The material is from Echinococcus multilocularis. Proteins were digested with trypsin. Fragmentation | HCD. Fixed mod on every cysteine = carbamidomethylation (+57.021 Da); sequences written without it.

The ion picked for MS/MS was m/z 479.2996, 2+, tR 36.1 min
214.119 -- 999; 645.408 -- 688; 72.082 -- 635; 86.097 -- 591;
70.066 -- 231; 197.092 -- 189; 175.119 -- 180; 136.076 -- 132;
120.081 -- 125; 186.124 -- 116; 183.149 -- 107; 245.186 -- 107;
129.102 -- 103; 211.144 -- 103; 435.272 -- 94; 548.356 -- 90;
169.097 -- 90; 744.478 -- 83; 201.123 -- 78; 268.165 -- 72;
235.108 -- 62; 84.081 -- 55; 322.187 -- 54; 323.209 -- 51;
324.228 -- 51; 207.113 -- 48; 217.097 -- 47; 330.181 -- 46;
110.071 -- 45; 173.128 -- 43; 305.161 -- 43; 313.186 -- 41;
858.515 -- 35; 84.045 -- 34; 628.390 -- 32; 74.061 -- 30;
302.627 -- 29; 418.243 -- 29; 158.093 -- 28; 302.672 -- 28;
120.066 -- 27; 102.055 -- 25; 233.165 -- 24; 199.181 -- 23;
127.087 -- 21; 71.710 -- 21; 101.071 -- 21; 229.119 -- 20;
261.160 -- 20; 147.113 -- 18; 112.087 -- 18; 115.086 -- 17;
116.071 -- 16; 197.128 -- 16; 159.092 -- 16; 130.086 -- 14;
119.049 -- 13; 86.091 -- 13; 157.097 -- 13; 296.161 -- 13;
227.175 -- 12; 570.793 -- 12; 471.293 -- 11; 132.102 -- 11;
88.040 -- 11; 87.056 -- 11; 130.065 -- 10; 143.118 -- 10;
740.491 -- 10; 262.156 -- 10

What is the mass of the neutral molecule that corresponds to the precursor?
First m/z − 1.00728, then × 2: 956.585 Da.

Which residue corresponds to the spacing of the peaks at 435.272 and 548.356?
The step is 113.084; leucine or isoleucine (L/I) has residue mass 113.084 and matches it.

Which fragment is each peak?
70.066 P immonium | 72.082 V immonium | 86.097 L/I immonium | 87.056 N immonium | 112.087 R-NH3 immonium | 120.081 F immonium | 158.093 y1-NH3 | 175.119 y1 | 183.149 internal PI-CO | 186.124 a2 | 197.092 b2-NH3 | 197.128 internal VP | 199.181 internal IL-CO | 211.144 internal PI | 214.119 b2 | 227.175 internal IL | 233.165 internal LF-CO | 261.160 internal LF | 296.161 b3-NH3 | 305.161 y2-NH3 | 313.186 b3 | 322.187 y2 | 323.209 y5^2 | 324.228 internal PIL | 418.243 y3-NH3 | 435.272 y3 | 471.293 internal PILF | 548.356 y4 | 645.408 y5 | 744.478 y6 | 858.515 y7

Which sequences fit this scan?
VNVPILFR (confident)

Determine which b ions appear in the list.
b2 and b3.

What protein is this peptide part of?
Pyruvate dehydrogenase E1 component subunit beta (EmuJ_000956200, A0A068YHS6), residues 137 to 144.

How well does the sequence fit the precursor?
The theoretical value, m/z 479.2976, yields a relative error of +4.1 ppm.